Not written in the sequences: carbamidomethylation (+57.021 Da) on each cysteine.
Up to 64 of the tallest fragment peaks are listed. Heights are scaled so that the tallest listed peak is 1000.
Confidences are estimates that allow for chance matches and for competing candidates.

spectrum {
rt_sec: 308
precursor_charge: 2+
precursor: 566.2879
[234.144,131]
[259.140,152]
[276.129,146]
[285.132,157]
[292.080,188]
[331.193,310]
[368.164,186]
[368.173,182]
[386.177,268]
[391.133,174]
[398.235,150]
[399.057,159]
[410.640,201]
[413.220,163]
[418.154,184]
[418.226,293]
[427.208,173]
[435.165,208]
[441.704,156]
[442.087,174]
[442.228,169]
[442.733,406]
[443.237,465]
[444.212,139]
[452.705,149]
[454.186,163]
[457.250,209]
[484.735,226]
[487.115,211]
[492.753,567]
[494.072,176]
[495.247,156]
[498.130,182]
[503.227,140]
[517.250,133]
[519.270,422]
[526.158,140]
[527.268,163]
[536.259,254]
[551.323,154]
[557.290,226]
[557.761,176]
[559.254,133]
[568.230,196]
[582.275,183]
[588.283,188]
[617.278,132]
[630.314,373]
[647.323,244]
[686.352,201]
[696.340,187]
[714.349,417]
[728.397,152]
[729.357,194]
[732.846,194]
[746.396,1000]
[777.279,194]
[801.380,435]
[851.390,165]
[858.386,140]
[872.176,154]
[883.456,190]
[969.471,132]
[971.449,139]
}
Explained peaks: {"234.144": "y2", "331.193": "y3", "418.226": "y4", "519.270": "y5", "647.323": "y6", "746.396": "y7", "883.456": "y8", "442.228": "y8++", "492.753": "y9++", "386.177": "b3", "714.349": "b6", "801.380": "b7", "368.173": "b3-H2O", "696.340": "b6-H2O", "686.352": "a6"}
Ranked matches:
  FTHVQTSPSK 0.99
Modifications: none; Formula: C50H78N14O16; Calculated mass: 1130.5720 Da; Error: -9.5 ppm; Bond coverage: 8 of 9; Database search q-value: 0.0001; Precursor neutral mass: 1130.561 Da

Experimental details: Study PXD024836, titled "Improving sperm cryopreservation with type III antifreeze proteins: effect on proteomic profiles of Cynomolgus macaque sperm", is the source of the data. Sample details: organism: Macaca fascicularis; material: sperm. The protease here was trypsin. Acquisition instrument: timsTOF Pro.